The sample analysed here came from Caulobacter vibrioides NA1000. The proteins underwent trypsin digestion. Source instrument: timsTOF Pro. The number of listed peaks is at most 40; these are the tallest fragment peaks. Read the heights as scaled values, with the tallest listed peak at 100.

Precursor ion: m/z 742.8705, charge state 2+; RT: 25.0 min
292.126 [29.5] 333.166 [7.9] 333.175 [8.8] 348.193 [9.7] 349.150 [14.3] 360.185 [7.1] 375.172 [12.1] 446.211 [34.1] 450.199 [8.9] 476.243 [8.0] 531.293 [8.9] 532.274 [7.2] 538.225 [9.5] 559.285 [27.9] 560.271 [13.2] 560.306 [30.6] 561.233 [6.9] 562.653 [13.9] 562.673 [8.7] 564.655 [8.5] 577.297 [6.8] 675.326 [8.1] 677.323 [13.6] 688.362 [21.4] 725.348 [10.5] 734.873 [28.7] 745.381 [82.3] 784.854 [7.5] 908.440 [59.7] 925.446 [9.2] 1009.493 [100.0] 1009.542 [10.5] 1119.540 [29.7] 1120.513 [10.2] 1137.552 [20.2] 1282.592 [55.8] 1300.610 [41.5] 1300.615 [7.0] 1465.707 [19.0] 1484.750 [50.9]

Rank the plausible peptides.
IAYQTYGQLNADK [0.99]

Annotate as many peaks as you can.
1009.493 y9, 745.381 y7, 908.440 y8, 1282.592 y11-H2O, 446.211 y8-NH3++, 560.306 y5, 1119.540 y10-H2O, 559.285 b5-H2O, 688.362 y6, 1137.552 y10, 349.150 int(YGQ), 677.323 y12-H2O++, 560.271 b5-NH3, 1120.513 y10-NH3, 348.193 b3, 925.446 b8, 450.199 int(QTYG), 333.175 y3, 476.243 b4, 1300.615 y11, 577.297 b5

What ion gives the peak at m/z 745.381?
That peak, m/z 745.381, is y7: the last 7 residues (GQLNADK), charge 1+.